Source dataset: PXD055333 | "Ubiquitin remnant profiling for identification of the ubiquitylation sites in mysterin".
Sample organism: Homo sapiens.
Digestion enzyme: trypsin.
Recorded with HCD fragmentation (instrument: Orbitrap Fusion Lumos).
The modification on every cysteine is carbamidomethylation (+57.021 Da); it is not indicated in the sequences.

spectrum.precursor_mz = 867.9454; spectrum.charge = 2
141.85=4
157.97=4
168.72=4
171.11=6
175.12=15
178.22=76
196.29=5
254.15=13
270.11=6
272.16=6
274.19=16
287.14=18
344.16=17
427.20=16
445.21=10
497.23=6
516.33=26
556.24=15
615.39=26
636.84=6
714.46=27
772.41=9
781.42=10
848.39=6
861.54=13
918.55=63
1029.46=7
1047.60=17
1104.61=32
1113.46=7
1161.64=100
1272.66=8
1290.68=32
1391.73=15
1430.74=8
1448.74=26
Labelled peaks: 171.11 = LG internal | 175.12 = y1 | 254.15 = LGT-H2O internal | 272.16 = LGT internal | 274.19 = y2 | 287.14 = b2 | 344.16 = b3 | 427.20 = b4-H2O | 445.21 = b4 | 516.33 = y3 | 556.24 = b5-H2O | 615.39 = y4 | 636.84 = y11-H2O(2+) | 714.46 = y5 | 772.41 = y14-H2O(2+) | 781.42 = y14(2+) | 861.54 = y6 | 918.55 = y7 | 1047.60 = y8 | 1104.61 = y9 | 1161.64 = y10 | 1272.66 = y11-H2O | 1290.68 = y11 | 1391.73 = y12 | 1430.74 = y13-H2O | 1448.74 = y13
Best hit: [Acetyl]-MLGTEGGEGFVVK[GG]VR
Confidence: 99%
Theoretical neutral mass: 1733.8771 Da
Intensity explained: 82%
Backbone bonds with an ion: 14 of 14
Protein match: Heterogeneous nuclear ribonucleoprotein H (HNRNPH1, P31943)
Location: 2-16